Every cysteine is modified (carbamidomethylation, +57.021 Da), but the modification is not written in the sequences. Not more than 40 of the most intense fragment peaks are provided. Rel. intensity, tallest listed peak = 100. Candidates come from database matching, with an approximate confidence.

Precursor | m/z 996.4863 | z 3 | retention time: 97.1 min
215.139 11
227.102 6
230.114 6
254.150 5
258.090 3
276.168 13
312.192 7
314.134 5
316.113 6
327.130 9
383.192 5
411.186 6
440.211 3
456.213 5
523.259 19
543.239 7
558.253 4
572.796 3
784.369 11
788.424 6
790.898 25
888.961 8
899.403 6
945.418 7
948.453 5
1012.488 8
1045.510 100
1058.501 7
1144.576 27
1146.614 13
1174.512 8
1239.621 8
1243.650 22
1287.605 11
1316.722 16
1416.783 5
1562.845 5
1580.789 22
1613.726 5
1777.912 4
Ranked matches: {"SAAPESPNCFIIGEGTLVVPCAQALTER": "90%"}
PTMs: only the fixed ones
Theoretical neutral mass: 2986.4528 Da
Share of listed intensity explained: 56%
Bonds covered: 10 of 27
Protein: Non-ribosomal peptide synthetase (MXAN_2796, Q1D8L0)
Residues: 2-29
Residues the ladder does not order: S1-A3, P4-E5, P7-I11, G13-L17, A22-R28
Matched peaks: int. TL at 215.139 | int. PE at 227.102 | b3 at 230.114 | int. PC at 258.090 | int. PES at 314.134 | int. PESP at 411.186 | b5 at 456.213 | y9²⁺ at 523.259 | b6 at 543.239 | y10²⁺ at 572.796 | y7 at 788.424 | y8 at 948.453 | y9 at 1045.510 | y10 at 1144.576 | b11 at 1174.512 | y11 at 1243.650 | b12 at 1287.605 | b16-H2O at 1613.726

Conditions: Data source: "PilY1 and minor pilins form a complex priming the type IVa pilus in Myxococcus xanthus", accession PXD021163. This one is from Myxococcus xanthus DK 1622. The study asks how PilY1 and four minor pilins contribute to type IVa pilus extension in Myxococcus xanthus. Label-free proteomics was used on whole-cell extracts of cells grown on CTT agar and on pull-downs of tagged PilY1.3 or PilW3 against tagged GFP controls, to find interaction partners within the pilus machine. Proteolysis was carried out with trypsin. The instrument used was Q Exactive.